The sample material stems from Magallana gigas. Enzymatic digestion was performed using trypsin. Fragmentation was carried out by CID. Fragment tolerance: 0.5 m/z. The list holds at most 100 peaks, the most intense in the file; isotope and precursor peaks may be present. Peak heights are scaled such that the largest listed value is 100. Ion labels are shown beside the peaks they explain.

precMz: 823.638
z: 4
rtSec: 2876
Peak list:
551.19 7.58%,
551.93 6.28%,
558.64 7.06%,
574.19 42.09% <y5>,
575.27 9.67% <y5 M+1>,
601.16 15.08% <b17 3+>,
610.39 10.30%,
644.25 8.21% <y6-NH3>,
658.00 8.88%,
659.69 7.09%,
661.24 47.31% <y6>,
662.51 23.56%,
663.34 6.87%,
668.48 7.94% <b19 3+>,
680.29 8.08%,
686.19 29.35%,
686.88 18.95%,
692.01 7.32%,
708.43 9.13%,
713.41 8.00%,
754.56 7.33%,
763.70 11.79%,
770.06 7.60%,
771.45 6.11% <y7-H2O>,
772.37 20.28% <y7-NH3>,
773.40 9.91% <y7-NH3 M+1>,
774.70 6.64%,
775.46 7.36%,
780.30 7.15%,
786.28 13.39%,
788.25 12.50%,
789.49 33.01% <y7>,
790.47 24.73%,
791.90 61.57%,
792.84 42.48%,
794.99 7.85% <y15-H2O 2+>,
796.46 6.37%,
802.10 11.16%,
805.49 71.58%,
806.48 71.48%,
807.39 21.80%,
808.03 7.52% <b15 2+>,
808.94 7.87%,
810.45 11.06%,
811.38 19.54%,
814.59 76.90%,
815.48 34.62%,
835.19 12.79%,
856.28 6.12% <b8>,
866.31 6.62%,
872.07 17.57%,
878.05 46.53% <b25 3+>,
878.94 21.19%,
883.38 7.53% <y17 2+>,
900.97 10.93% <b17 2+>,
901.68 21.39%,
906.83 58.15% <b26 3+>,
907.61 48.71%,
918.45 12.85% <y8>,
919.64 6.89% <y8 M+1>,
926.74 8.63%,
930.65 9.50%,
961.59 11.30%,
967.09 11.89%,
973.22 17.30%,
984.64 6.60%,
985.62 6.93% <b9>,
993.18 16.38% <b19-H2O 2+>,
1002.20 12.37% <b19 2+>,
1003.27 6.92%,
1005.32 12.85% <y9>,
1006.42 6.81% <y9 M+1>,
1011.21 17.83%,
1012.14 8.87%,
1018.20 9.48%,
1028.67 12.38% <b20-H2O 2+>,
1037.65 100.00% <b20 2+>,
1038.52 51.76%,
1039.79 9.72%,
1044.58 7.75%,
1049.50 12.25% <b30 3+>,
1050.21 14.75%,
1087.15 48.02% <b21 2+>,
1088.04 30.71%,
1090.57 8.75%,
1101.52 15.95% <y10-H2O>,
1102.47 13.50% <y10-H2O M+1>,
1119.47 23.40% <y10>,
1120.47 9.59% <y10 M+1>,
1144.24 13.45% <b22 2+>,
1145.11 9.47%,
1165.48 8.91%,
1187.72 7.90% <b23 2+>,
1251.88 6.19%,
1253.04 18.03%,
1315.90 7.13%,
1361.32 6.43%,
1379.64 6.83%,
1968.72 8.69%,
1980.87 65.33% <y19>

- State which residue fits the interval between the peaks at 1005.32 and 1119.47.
  A residue mass of 114.04, that of asparagine (N), matches the observed gap of 114.15.

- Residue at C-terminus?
  It is lysine (K).

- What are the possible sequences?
  TSLPVTKEEPTKDTSADDSAVNSEQSPTDNK [99%]

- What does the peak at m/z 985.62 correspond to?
  Identity of m/z 985.62: b9 - the first 9 residues (TSLPVTKEE), charge 1+.

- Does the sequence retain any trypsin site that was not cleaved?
  After K7 and K12; 2 in total.

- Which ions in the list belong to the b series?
  b8, b9, b15, b17, b19, b20, b21, b22, b23, b25, b26 and b30.